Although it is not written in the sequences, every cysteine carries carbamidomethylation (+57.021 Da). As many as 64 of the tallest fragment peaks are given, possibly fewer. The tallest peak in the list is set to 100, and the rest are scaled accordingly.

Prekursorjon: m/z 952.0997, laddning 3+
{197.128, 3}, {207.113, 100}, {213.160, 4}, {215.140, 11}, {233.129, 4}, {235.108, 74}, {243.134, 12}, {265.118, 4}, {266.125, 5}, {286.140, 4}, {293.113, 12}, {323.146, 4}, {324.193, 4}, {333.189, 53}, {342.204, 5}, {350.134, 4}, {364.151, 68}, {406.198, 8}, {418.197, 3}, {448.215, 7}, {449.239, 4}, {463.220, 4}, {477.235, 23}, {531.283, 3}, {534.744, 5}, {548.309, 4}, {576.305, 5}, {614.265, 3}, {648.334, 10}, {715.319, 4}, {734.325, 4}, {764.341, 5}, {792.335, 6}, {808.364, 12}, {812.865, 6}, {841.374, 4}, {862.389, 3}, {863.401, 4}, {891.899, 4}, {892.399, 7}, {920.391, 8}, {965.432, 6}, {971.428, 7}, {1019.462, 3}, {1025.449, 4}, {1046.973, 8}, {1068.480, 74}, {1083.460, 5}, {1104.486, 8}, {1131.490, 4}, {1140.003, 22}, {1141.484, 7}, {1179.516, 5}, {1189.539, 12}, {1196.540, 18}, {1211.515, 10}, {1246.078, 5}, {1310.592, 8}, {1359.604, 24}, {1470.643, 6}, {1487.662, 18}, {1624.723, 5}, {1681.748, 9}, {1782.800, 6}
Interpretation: AYELVAN[Deamidated]YFTGHQYQPYCSIDGTR
Chance of being right: 98%
Modified residues: deamidation on N7; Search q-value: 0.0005; Order taken from the database: A1-Y2, S19-I20, G22-R24
Peak assignments:
207.113,a2
213.160,LV internal
215.140,EL-CO internal
235.108,b2
243.134,EL internal
265.118,YE-CO internal
266.125,HQ internal
286.140,VAN[Deamidated] internal
293.113,YE internal
323.146,GHQ internal
324.193,ELV-H2O internal
333.189,y3
342.204,ELV internal
350.134,AN[Deamidated]Y internal
364.151,b3
406.198,YEL internal
448.215,y4
449.239,a4
477.235,b4
534.744,y9^2
548.309,a5
576.305,b5
648.334,y6
808.364,y7
812.865,y13^2
841.374,y14^2
891.899,y15^2
892.399,y15^2 isotope
965.432,y16^2
971.428,y8
1046.973,y17^2
1068.480,y9
1104.486,y18^2
1131.490,y19-NH3^2
1140.003,y19^2
1179.516,y10-NH3
1189.539,y20^2
1196.540,y10
1246.078,y21^2
1310.592,y22^2
1359.604,y11
1470.643,y12-NH3
1487.662,y12
1624.723,y13
1681.748,y14
1782.800,y15

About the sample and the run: Source species: Bombyx mori. Sample conditions: material: whole animal; time: egg, freshly laid (white); stage: egg. The protease used was trypsin. The instrument was Orbitrap Exploris 480, and the fragmentation method was HCD.